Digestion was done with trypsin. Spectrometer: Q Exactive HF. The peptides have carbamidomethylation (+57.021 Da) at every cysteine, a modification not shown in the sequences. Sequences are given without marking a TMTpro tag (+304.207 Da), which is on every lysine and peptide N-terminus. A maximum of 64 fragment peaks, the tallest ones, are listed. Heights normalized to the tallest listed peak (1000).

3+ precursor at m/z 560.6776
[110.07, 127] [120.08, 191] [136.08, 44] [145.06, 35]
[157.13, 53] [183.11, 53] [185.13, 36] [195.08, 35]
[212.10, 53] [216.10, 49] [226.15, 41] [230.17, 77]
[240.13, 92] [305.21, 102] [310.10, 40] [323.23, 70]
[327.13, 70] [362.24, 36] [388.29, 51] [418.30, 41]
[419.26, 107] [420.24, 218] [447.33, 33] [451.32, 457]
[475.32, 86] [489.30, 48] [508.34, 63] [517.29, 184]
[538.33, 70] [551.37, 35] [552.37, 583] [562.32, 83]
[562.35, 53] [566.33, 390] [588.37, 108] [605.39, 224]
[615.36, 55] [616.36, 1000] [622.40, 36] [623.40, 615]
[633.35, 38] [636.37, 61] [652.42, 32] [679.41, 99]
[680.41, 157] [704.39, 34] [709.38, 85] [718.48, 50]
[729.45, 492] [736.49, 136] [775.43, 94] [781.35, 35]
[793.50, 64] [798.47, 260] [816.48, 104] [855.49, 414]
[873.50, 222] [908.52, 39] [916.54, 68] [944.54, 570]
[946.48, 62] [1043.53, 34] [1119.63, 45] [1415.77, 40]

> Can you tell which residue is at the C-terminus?
K, lysine.

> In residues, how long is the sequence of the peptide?
Number of residues: 11.

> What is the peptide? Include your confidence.
1. DPVLSGAIATK | near certain, 99%

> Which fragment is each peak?
- int(SG), 145.06
- int(AI-CO), 157.13
- int(AI), 185.13
- int(SGA), 216.10
- cleaved tag, 305.21
- b1, 420.24
- y1, 451.32
- a2, 489.30
- b2, 517.29
- y2, 552.37
- a3, 588.37
- y3-H2O, 605.39
- b3, 616.36
- y3, 623.40
- y4-H2O, 718.48
- b4, 729.45
- y4, 736.49
- b5-H2O, 798.47
- b5, 816.48
- b6-H2O, 855.49
- b6, 873.50
- a7, 916.54
- b7, 944.54

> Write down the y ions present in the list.
y1, y2, y3 and y4.